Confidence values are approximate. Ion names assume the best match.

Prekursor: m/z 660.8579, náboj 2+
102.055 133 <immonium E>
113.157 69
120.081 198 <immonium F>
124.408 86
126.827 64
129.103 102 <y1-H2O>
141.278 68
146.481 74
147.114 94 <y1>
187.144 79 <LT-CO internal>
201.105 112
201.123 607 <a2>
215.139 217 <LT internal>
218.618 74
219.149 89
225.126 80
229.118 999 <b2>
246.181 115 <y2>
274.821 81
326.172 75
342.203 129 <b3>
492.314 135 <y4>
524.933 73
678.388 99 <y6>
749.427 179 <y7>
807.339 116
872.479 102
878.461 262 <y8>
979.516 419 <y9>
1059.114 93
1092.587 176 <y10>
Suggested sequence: VELTEAADFVVK - almost certain, 99%
Modifications: none; Monoisotopic mass: 1319.6973 Da; Bonds covered: 8 of 11; Protein match: Single-stranded DNA binding protein Ssb-like OB fold domain-containing protein (LOC112283445, A9TST7); Organism: Physcomitrium patens; Measured neutral mass: 1319.701 Da; Residues whose order the peaks leave open: V1-E2, A7-D8, F9-V10

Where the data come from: The sample was taken from Physcomitrium patens. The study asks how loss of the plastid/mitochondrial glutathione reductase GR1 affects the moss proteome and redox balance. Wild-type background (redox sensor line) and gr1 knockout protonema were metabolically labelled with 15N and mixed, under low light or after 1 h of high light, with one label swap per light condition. Conditions of this sample: material: protonema; treatment: low light; mixed genotypes: wild type background (plastid roGFP2 sensor line) and gr1 knockout. Digestion of the proteins employed trypsin. The instrument in this experiment was Q Exactive; ions were fragmented by HCD.